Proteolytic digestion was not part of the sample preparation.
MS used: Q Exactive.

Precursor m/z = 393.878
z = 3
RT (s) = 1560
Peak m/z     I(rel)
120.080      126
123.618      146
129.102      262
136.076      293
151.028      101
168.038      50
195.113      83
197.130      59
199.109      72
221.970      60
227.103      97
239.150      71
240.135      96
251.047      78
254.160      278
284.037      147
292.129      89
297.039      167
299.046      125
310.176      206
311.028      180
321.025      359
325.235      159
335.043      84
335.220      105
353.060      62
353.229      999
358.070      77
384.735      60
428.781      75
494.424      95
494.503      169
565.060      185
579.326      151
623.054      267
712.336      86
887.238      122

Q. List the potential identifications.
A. RPVPEYQKY
Estimated probability: 99%

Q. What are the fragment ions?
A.
136.08: imm Y
254.16: b2+
310.18: y2+
325.24: a3+
335.22: b3-H2O+
353.23: b3+
579.33: b5+
712.34: y5-H2O+

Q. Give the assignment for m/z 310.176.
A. The m/z 310.176 peak is y2+, meaning the last 2 residues (KY), charge 1+.

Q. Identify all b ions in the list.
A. b2, b3 and b5.